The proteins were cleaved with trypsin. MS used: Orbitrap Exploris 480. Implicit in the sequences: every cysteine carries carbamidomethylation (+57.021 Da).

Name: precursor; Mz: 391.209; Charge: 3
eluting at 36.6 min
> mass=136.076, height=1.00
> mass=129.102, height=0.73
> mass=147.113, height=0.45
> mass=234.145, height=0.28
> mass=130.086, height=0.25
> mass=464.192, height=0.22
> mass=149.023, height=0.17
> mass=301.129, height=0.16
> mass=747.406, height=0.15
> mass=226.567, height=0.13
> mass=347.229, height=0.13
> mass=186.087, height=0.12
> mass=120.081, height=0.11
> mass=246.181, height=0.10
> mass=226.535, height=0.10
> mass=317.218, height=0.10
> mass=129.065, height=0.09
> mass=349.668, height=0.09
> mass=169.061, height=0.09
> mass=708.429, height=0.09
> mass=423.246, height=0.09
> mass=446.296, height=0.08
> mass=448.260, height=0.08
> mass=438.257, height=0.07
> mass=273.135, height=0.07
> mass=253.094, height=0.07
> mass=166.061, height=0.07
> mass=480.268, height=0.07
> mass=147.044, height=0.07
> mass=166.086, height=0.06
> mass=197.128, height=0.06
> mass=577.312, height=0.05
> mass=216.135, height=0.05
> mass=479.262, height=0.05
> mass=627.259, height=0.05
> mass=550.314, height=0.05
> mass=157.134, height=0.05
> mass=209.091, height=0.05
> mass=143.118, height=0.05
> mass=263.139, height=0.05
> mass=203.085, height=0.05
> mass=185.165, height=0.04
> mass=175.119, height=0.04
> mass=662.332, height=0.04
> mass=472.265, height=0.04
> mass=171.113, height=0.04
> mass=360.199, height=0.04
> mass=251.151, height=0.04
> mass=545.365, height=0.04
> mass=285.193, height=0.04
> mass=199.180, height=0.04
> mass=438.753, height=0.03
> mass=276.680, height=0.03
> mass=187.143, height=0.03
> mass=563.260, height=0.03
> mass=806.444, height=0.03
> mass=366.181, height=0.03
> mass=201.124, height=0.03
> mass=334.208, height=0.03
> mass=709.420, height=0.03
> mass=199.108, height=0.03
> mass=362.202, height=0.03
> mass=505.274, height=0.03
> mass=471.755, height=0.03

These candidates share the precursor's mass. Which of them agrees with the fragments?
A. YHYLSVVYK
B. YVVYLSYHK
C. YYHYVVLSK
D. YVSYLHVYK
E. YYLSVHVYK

C - YYHYVVLSK.

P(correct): 0.99
Assignments: y_1 (147.11), y_2 (234.15), y_3 (347.23), y_4 (446.30), y_5 (545.37), y_6 (708.43), y_7^2 (423.25), b_3 (464.19), b_4 (627.26), y_1-18 (129.10), y_1-17 (130.09), y_2-18 (216.14), int LS (201.12), int YV (263.14), int YH-28 (273.14), int YH (301.13), int YHYV (563.26), Y immonium (136.08)